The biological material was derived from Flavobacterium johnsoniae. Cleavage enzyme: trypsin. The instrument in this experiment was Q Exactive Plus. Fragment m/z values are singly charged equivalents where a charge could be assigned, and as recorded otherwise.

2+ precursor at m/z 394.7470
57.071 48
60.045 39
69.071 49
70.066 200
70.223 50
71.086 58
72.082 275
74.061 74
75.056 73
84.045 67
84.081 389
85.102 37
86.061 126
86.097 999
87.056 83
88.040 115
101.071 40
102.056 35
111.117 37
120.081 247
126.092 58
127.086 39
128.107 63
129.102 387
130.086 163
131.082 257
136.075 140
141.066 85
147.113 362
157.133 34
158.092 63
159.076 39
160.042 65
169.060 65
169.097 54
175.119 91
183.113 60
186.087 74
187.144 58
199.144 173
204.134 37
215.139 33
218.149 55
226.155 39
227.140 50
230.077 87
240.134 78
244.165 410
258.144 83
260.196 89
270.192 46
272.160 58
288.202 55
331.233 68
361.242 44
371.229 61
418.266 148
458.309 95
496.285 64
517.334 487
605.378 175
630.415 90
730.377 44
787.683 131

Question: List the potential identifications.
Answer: (cam)-TLVSAIK
Confidence: high, 85%
Other possibilities: none of these (very low, 15%)

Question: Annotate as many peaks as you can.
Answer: y1 147.113; y2 260.196; y3 331.233; y4 418.266; y5 517.334; y6 630.415; b1 159.076; b2 272.160; b3 371.229; y1-H2O 129.102; y1-NH3 130.086; a1 131.082; a2 244.165; int VSA-H2O 240.134; int VSA 258.144; S immonium 60.045; V immonium 72.082; T immonium 74.061; K-NH3 immonium 84.081; L/I immonium 86.097

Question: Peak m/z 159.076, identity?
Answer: m/z 159.076 is assigned as b1, that is, the first residue (T), charge 1+.

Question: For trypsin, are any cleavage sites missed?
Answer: Zero.

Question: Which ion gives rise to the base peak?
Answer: m/z 86.097 is labelled L/I immonium, which refers to the immonium ion of leucine or isoleucine.

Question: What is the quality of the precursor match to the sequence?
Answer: Theoretical m/z 394.7475; mass error -1.1 ppm.